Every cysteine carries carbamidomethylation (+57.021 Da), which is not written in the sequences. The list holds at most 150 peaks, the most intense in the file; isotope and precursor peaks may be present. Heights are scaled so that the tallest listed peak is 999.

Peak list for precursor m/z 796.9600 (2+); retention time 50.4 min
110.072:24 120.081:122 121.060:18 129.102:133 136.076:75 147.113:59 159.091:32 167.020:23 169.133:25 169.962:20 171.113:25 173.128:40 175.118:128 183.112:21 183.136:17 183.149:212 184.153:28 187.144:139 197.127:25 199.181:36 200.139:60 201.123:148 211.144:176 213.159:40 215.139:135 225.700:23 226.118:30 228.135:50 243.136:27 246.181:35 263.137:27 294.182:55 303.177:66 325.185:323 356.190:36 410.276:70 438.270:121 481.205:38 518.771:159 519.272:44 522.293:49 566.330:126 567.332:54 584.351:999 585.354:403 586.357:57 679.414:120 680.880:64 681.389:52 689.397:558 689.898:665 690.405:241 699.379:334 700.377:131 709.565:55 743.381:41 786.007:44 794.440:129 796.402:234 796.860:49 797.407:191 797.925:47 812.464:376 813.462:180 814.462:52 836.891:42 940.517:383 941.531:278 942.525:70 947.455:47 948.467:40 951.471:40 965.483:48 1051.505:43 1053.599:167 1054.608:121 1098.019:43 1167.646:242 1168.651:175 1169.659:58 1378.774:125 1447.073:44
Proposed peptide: LTPLNLQIDPAIQR via the M+1 peak
Match confidence: 90%
PTMs: none | Elemental formula: C71H122N20O21 | Backbone bonds with an ion: 9 of 13 | Neutral mass: 1591.905 Da (M+1 peak) | Order taken from the database: L1-T2, P3-L4, P10-I12
Fragment ions:
m/z 175.12: y(1)
m/z 183.15: int. PL-CO
m/z 184.15: int. PL-CO isotope
m/z 187.14: a(2)
m/z 197.13: b(2)-H2O
m/z 200.14: int. LN-CO
m/z 211.14: int. PL
m/z 215.14: b(2)
m/z 228.14: int. LN
m/z 294.18: b(3)-H2O
m/z 303.18: y(2)
m/z 325.19: int. PLN
m/z 356.19: int. NLQ
m/z 438.27: int. PLNL
m/z 522.29: b(5)-NH3
m/z 566.33: int. PLNLQ
m/z 567.33: int. PLNLQ isotope
m/z 584.35: y(5)
m/z 585.35: y(5) isotope
m/z 586.36: y(5) 2nd isotope
m/z 679.41: int. PLNLQI
m/z 680.88: y(12)-NH3^2
m/z 689.40: y(12)^2
m/z 689.90: y(12)^2 isotope
m/z 690.41: y(12)^2 2nd isotope
m/z 699.38: y(6)
m/z 700.38: y(6) isotope
m/z 812.46: y(7)
m/z 813.46: y(7) isotope
m/z 814.46: y(7) 2nd isotope
m/z 940.52: y(8)
m/z 1053.60: y(9)
m/z 1054.61: y(9) isotope
m/z 1167.65: y(10)
m/z 1168.65: y(10) isotope
m/z 1169.66: y(10) 2nd isotope

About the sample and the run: The sample analysed here came from Homo sapiens. Method used for fragmentation: HCD.